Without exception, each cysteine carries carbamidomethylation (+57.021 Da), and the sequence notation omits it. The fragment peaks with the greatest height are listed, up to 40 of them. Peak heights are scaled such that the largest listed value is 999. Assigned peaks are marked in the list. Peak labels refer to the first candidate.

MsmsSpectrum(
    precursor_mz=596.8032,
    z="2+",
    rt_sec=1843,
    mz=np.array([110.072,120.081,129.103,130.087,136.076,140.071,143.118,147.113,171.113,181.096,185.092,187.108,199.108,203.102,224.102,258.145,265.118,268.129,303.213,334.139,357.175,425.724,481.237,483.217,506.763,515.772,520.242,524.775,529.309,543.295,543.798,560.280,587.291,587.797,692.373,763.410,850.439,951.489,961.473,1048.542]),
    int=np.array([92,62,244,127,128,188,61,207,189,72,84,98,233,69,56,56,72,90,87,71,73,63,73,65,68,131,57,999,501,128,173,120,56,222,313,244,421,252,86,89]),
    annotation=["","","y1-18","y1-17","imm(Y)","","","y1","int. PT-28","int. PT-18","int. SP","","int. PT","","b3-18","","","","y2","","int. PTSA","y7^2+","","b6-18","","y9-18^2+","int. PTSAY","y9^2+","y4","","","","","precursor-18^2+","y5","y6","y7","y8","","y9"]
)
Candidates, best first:
1. GSPTSAYPERK (confidence 99%)
Calculated mass: 1191.5884 Da; Share of listed intensity explained: 76%; Source protein: Protein FAM83H (FAM83H, Q6ZRV2)

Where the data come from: The sample derives from Homo sapiens. Sample details: material: colorectal tissue, microdissected cells (FFPE); clinical group: cancer. Digested with trypsin. MS2 fragmentation method: HCD.